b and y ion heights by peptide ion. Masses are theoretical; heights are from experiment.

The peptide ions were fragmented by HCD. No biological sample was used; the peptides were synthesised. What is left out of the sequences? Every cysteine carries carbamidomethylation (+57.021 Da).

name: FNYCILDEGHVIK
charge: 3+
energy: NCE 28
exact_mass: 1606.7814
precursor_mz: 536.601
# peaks
147.113|220 [y1];
260.197|180 [y2];
262.119|740 [b2];
277.176|30 [y5^2];
359.265|80 [y3];
399.211|150 [y7^2];
425.182|270 [b3];
455.753|320 [y8^2];
496.324|80 [y4];
512.295|230 [y9^2];
553.346|270 [y5];
585.213|170 [b4];
592.311|430 [y10^2];
673.842|860 [y11^2];
682.388|360 [y6];
698.297|140 [b5];
730.864|390 [y12^2];
797.415|1000 [y7];
910.499|940 [y8];
1023.583|510 [y9];
1183.614|150 [y10];
1348.599|20 [b11]
//

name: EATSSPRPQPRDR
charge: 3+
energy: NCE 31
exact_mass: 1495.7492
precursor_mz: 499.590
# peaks
175.119|1000 [y1];
201.087|326 [b2];
511.286|565 [y8^2];
554.802|283 [y9^2];
598.318|630 [y10^2];
604.313|130 [b11^2];
648.842|913 [y11^2];
661.826|522 [b12^2];
684.361|152 [y12^2]
//

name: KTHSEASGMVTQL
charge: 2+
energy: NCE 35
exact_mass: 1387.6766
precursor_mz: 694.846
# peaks
132.102|100 [y1];
230.150|50 [b2];
260.160|240 [y2];
361.208|170 [y3];
367.209|110 [b3];
371.180|30 [b7^2];
399.691|180 [b8^2];
454.241|50 [b4];
465.211|390 [b9^2];
514.745|140 [b10^2];
565.269|190 [b11^2];
583.283|80 [b5];
629.298|70 [b12^2];
654.321|150 [b6];
741.353|100 [b7];
798.374|400 [b8];
929.415|1000 [b9];
1028.483|500 [b10];
1129.531|190 [b11]
//

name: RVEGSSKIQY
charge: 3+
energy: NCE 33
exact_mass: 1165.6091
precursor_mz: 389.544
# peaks
182.081|1000 [y1];
256.177|830 [b2];
310.140|50 [y2];
372.704|30 [b7^2];
385.219|720 [b3];
429.246|130 [b8^2];
442.241|650 [b4];
529.273|280 [b5];
616.305|370 [b6];
638.351|90 [y5];
744.400|260 [b7]
//